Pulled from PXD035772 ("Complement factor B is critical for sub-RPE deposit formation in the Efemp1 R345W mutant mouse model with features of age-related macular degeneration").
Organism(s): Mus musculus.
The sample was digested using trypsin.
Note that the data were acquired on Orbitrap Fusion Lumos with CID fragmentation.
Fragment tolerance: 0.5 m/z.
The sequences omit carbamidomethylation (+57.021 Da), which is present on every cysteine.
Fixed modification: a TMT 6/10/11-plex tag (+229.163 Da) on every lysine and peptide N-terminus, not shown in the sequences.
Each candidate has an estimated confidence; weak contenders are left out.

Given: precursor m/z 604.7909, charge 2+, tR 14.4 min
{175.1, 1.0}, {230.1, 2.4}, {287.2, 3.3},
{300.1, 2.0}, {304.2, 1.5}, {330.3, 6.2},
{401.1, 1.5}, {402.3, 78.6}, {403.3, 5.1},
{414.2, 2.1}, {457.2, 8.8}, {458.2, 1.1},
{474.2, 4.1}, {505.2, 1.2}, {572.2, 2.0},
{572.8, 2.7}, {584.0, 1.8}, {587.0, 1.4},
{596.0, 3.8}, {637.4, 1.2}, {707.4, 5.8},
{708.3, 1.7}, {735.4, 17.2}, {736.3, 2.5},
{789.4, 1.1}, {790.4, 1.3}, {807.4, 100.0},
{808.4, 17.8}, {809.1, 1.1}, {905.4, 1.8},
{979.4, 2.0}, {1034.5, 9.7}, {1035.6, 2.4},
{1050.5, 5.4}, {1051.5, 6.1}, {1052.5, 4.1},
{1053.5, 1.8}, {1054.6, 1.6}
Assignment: GDP(ox)GYP(ox)GER
Confidence: likely
Runners-up: none
Neutral mass: 1207.567 Da
Identified fragments:
807.4 y7
402.3 b2
808.4 y7 isotope
735.4 b5
1034.5 b8
457.2 y4-NH3
707.4 a5
403.3 b2 isotope
474.2 y4
596.0 parent-H2O++
287.2 b1
736.3 b5 isotope
1035.6 b8 isotope
458.2 y4-NH3 isotope